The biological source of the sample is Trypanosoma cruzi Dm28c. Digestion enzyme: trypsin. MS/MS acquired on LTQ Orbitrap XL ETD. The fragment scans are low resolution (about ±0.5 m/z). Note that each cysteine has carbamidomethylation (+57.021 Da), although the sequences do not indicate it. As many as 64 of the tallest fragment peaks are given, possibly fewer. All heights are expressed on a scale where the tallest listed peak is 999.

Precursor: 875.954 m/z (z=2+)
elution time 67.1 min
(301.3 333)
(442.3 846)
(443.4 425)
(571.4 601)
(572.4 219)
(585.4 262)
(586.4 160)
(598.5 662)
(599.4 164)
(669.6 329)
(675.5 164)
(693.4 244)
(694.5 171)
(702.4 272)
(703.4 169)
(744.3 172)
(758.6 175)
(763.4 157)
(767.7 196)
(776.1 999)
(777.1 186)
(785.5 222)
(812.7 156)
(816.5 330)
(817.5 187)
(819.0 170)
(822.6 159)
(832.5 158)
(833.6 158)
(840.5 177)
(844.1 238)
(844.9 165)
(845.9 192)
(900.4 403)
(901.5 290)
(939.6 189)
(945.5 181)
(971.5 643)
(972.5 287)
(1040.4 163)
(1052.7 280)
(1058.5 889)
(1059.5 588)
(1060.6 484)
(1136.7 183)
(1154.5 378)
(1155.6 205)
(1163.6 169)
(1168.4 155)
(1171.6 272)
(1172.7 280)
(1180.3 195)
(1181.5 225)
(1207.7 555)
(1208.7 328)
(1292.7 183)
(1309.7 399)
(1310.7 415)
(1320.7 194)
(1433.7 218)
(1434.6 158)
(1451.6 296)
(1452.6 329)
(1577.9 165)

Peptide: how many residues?
The peptide is 16 residues long.

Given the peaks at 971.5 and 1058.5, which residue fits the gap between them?
Here the gap is 87.0, a match for serine (S) with its residue mass of 87.0.

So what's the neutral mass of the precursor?
1749.893 Da, found by subtracting 1.00728 from the m/z and multiplying the difference by 2.

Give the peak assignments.
442.3: y4 | 571.4: y5 +E | 785.5: y7 +DV | 900.4: y8 +D | 971.5: y9 +A | 1058.5: y10 +S | 1171.6: y11 +L | 840.5: y15^2+ | 693.4: b6 | 1309.7: b12 | 1154.5: y11-NH3 | 675.5: b6-H2O | 572.4: y5 iso1 | 901.5: y8 iso1 | 972.5: y9 iso1 | 1059.5: y10 iso1 | 1155.6: y11-NH3 iso1

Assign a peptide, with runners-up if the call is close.
AFLTFLSADDVEPAVR
Match confidence: 99%

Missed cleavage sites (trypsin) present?
Zero.

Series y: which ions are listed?
y4, y5, y7, y8, y9, y10, y11 and y15.

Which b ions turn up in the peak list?
b6 and b12.